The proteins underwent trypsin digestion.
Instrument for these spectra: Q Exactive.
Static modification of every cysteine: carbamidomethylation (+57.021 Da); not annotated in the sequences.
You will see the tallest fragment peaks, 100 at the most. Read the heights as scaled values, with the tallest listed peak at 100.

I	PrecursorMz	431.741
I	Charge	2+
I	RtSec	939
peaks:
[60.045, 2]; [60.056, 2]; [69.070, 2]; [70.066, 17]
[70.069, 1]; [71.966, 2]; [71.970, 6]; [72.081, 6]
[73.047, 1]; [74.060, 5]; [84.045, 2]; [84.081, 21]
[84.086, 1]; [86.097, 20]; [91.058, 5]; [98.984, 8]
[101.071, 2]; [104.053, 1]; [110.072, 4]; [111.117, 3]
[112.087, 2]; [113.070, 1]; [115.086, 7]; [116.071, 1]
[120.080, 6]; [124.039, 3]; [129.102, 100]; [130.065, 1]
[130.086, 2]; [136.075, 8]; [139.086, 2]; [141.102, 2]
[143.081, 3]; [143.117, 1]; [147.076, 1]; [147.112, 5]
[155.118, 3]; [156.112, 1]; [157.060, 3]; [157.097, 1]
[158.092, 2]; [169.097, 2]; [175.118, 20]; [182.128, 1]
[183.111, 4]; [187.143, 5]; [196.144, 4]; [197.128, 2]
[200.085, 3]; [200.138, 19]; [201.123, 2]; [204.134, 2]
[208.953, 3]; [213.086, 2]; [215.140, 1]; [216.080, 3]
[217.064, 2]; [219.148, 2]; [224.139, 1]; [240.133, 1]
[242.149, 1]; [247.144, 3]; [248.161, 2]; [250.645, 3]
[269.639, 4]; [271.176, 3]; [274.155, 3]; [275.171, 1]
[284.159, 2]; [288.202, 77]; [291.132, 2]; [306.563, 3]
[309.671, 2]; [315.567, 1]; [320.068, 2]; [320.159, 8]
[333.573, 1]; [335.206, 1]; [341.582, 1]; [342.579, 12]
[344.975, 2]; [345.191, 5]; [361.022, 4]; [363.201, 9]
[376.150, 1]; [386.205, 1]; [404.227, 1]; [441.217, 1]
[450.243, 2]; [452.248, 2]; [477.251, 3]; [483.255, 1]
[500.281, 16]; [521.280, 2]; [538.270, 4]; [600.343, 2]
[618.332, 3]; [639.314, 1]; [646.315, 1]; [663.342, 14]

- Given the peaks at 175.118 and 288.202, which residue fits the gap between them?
  That is a gap of 113.084, so it matches leucine or isoleucine (L/I) (residue mass 113.084).

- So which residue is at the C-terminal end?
  R, arginine.

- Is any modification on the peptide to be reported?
  No.

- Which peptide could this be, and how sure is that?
  AKYPDIR
Confidence: good

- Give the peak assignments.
  imm. P: 70.066
imm. K-NH3: 84.081
imm. L/I: 86.097
imm. R-NH3: 112.087
imm. Y: 136.075
y1-NH3: 158.092
y1: 175.118
b2-H2O: 182.128
b2-NH3: 183.111
b2: 200.138
y4++: 250.645
y2-NH3: 271.176
y2: 288.202
a3: 335.206
b3-H2O: 345.191
b3: 363.201
internal YPD: 376.150
y3-NH3: 386.205
y4-NH3: 483.255
y4: 500.281
y5-NH3: 646.315
y5: 663.342